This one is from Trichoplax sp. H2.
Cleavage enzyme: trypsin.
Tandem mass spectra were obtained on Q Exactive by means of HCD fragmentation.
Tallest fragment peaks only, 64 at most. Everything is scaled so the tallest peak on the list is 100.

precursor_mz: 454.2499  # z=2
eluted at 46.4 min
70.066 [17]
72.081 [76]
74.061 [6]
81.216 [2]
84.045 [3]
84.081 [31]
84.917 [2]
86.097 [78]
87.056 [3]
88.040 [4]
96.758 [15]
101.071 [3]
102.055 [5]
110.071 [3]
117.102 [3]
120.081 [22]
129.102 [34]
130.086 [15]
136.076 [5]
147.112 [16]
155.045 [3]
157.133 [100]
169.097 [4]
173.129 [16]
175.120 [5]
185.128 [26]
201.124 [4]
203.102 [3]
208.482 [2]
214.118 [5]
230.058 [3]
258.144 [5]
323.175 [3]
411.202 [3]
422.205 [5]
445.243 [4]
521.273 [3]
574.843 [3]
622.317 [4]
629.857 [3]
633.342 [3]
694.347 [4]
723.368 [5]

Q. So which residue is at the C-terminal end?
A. The residue is lysine (K).

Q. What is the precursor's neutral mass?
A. By the relation M = (m/z − 1.00728) × 2, M is 906.485 Da.

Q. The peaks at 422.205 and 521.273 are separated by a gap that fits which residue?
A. The residue matching the gap of 99.068 is valine (V), residue mass 99.068.

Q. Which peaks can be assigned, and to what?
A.
- y_1, 147.112
- y_3, 422.205
- y_4, 521.273
- y_5, 622.317
- y_6, 723.368
- b_2, 185.128
- y_1-H2O, 129.102
- y_1-NH3, 130.086
- y_2-NH3, 258.144
- a_2, 157.133
- p-H2O^2+, 445.243
- int(TV-CO), 173.129
- int(TV), 201.124
- int(TT), 203.102
- imm V, 72.081
- imm T, 74.061
- imm Q-NH3, 84.045
- imm K-NH3, 84.081
- imm L/I, 86.097
- imm Q, 101.071

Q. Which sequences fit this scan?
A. AITTVM(+15.99)QK
Confidence: 99%

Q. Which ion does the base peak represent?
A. m/z 157.133 represents a_2, namely the first 2 residues (AI), charge 1+, minus CO.

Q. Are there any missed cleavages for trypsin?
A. No missed sites.

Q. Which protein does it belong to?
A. glutamate carboxypeptidase II (TRIADDRAFT_64334, B3SAI0, Trichoplax adhaerens), residues 330 to 337.

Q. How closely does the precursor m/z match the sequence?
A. The m/z calculates to 454.2495, so the error is +0.9 ppm.